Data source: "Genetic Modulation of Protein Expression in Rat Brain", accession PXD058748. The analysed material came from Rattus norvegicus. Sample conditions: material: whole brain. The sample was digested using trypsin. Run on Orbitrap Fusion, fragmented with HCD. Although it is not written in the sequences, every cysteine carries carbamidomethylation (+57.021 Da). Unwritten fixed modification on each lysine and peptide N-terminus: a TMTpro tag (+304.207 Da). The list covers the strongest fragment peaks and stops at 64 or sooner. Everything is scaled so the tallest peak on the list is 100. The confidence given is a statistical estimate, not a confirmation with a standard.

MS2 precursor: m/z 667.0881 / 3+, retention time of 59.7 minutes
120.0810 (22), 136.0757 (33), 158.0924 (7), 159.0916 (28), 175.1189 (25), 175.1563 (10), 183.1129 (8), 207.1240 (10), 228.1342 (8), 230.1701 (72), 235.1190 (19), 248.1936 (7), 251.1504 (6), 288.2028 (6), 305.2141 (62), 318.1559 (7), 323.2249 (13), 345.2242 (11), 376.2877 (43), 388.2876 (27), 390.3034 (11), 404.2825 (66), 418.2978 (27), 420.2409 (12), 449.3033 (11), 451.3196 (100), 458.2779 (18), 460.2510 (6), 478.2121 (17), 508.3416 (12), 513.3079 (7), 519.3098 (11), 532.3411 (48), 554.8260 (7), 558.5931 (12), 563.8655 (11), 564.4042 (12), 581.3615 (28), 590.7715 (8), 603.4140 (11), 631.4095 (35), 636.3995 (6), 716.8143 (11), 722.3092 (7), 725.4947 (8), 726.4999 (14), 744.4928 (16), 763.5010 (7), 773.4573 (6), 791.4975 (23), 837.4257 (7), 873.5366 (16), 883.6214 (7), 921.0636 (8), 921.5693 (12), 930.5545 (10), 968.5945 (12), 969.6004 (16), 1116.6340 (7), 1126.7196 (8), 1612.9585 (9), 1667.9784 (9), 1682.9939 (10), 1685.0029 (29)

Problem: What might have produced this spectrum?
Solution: VQVLEGWKK
Confidence: firm, 99%
Could also be: none

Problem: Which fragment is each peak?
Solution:
ion	m/z
y1+	451.3196
b1+	404.2825
whole tag	305.2141
b2+	532.3411
a1+	376.2877
b3+	631.4095
imm. W	159.0916
b4+	744.4928
b5+	873.5366
y4++	563.8655
a3+	603.4140
b6+	930.5545
y4+	1126.7196
y2+	883.6214
b7+	1116.6340

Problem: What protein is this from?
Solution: NAD(P)H dehydrogenase [quinone] 1 (Nqo1, P05982), residues 202 to 210.

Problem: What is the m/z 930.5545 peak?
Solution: Ion b6+ is the peak at m/z 930.5545: the first 6 residues (VQVLEG), charge 1+.

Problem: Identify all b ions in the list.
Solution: b1, b2, b3, b4, b5, b6 and b7.